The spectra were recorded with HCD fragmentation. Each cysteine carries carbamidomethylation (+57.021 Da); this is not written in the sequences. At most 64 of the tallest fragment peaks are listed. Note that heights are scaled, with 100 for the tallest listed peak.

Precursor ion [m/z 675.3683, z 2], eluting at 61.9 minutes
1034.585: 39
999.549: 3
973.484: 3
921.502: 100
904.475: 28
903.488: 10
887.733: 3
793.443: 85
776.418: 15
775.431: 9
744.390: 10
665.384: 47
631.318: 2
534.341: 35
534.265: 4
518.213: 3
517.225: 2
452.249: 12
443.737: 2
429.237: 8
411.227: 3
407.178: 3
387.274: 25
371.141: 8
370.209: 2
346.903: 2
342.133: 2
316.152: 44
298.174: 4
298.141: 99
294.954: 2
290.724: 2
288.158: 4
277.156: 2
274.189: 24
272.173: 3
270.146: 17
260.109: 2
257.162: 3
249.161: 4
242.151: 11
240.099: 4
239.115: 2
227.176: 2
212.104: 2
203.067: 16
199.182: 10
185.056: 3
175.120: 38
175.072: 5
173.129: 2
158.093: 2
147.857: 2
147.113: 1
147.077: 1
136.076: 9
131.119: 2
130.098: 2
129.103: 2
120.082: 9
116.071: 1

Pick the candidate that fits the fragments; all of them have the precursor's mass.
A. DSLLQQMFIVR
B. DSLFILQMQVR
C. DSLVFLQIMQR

DSLLQQMFIVR, labeled A. Series b and y, matched ions: 11 for A, 5 for B and 4 for C.

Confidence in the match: 99%
Labelled peaks: 120.082 is immonium F, 158.093 is y1-NH3, 175.072 is a2, 175.120 is y1, 185.056 is b2-H2O, 199.182 is int LL-CO, 203.067 is b2, 227.176 is int LL, 242.151 is int LQ, 257.162 is y2-NH3, 260.109 is int QM, 274.189 is y2, 288.158 is a3, 298.141 is b3-H2O, 316.152 is b3, 370.209 is int LQQ, 387.274 is y3, 407.178 is int QMF, 411.227 is b4-H2O, 429.237 is b4, 534.341 is y4, 665.384 is y5, 776.418 is y6-NH3, 793.443 is y6, 904.475 is y7-NH3, 921.502 is y7, 1034.585 is y8